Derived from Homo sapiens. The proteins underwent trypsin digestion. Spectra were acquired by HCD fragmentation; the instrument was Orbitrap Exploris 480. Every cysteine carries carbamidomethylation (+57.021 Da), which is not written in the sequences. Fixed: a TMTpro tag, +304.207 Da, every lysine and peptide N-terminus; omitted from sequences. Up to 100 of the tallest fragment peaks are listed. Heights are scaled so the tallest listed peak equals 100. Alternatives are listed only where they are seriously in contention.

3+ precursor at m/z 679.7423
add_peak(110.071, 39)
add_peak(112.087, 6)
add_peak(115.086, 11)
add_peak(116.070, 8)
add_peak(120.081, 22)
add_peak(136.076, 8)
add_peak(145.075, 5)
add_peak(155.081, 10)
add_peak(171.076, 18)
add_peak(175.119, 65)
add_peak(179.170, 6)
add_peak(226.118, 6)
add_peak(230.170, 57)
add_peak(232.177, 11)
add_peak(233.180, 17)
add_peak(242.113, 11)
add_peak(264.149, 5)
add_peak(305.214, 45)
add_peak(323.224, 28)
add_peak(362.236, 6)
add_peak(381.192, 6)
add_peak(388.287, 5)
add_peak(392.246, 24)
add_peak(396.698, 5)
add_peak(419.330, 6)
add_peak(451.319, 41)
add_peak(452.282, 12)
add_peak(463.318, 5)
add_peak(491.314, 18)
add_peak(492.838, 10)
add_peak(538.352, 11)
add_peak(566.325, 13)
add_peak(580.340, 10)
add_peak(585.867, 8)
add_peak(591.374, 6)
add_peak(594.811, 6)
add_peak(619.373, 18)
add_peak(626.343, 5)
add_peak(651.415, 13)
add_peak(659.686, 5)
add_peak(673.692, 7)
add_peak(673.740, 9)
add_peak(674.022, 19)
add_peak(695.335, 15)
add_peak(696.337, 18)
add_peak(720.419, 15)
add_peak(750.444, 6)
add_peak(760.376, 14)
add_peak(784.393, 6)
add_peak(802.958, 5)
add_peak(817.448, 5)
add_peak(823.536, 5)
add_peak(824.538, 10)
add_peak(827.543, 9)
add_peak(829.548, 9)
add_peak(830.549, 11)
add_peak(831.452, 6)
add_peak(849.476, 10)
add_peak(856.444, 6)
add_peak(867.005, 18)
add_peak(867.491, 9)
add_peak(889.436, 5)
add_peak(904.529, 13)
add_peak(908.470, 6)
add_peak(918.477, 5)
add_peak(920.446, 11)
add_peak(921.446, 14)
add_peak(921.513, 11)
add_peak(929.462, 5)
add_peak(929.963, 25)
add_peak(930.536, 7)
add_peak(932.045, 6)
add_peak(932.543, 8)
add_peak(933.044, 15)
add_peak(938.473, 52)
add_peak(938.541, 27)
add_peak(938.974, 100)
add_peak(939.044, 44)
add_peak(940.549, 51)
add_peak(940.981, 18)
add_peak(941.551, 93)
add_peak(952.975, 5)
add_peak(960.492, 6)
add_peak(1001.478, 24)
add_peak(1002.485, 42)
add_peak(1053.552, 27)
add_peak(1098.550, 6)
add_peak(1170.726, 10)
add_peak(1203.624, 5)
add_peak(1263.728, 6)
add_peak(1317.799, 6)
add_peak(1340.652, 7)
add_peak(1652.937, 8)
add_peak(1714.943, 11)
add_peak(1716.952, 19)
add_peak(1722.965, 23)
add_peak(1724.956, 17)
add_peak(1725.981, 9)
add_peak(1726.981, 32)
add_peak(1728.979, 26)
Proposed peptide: no confident match